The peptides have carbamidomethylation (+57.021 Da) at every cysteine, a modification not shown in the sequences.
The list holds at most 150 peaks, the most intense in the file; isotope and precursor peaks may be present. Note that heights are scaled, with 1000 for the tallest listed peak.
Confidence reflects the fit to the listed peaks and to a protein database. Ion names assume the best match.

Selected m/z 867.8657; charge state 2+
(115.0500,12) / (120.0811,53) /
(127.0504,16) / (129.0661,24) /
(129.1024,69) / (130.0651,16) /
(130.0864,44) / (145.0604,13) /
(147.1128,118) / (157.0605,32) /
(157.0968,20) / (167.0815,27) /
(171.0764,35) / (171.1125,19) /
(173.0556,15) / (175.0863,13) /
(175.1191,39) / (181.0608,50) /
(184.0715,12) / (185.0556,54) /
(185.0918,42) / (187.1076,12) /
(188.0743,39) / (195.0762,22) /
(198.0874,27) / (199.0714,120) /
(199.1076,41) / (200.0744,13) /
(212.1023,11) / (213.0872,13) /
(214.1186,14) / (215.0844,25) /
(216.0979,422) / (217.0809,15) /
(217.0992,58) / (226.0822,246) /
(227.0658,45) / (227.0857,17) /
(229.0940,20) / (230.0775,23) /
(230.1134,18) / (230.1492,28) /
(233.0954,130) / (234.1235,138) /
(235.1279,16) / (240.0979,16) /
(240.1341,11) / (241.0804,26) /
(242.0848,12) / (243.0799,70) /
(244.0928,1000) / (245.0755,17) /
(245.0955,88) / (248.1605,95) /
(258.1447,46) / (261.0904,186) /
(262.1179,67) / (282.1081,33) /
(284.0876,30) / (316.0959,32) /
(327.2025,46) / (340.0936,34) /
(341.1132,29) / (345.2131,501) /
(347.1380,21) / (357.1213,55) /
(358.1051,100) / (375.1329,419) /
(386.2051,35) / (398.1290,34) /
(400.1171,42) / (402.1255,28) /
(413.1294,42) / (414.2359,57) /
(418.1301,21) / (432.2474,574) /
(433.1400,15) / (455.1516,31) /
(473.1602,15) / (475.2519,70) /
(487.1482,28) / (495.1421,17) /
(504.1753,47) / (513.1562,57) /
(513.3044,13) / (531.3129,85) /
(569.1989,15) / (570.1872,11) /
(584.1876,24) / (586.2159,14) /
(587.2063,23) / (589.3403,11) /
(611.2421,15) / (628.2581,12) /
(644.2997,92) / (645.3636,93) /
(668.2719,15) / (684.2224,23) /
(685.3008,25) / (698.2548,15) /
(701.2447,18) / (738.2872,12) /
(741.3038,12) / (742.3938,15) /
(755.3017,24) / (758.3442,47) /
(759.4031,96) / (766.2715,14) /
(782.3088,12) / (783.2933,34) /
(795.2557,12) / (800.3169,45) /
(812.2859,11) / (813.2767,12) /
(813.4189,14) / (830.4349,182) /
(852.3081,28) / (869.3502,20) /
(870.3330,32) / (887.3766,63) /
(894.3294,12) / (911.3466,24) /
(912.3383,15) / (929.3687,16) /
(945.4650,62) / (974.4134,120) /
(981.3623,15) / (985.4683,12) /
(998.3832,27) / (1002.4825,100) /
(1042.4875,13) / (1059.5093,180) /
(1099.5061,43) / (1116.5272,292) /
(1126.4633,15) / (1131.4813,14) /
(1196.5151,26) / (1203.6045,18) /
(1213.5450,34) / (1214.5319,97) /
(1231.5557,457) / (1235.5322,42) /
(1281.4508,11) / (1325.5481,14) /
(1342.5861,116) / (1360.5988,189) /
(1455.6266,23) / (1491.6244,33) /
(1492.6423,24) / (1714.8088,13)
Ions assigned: 147.11: y(1) +K, 248.16: y(2) +T, 345.21: y(3) +P, 432.25: y(4) +S, 531.31: y(5) +V, 759.40: y(7) +NN, 830.43: y(8) +A, 945.47: y(9) +D, 1002.48: y(10) +G, 1059.51: y(11) +G, 1116.53: y(12) +G, 1231.56: y(13) +N(deam), 1360.60: y(14) +E, 244.09: b(2) +NE, 375.13: b(3) +M, 504.18: b(4) +E, 129.10: y(1)-H2O, 130.09: y(1)-NH3, 230.15: y(2)-H2O, 327.20: y(3)-H2O, 414.24: y(4)-H2O, 513.30: y(5)-H2O, 1042.49: y(11)-NH3, 1099.51: y(12)-NH3, 1213.55: y(13)-H2O, 1214.53: y(13)-NH3, 1342.59: y(14)-H2O, 226.08: b(2)-H2O, 227.07: b(2)-NH3, 357.12: b(3)-H2O, 358.11: b(3)-NH3, 487.15: b(4)-NH3, 216.10: a(2), 347.14: a(3), 115.05: internal GG, 145.06: internal N(deam)G-CO, 157.10: internal SP-CO, 167.08: internal SP-H2O, 171.11: internal PT-CO, 173.06: internal N(deam)G, 185.09: internal SP, 187.11: internal VS, 199.11: internal PT, 214.12: internal NV, 217.08: internal EN(deam)-CO, 229.09: internal NN, 230.08: internal N(deam)GG, 233.10: internal EM-CO, 243.08: internal EM-H2O, 245.08: internal EN(deam), 261.09: internal EM, 433.14: internal MEN(deam)G, 217.10: a(2) 13C, 227.09: b(2)-H2O 13C, 245.10: b(2) 13C
ID: NEMEN(deam)GGGDANNVSPTK
Posterior probability: 99%
Mods: deamidation on N5; Molecular formula: C67H107N21O31S; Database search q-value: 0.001; Neutral mass: 1733.717 Da

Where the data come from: The study's record names Spodoptera frugiperda and Trichoplusia ni. Recorded for this sample: strain: Sf21; material: cells; extract: tryptic peptides, high pH reversed-phase prefractionated; method: MaxQuant Andromeda peak list, HCD FTMS. Proteolytic enzyme: trypsin. Where isotope peaks gave a fragment's charge, it was converted to its singly charged m/z.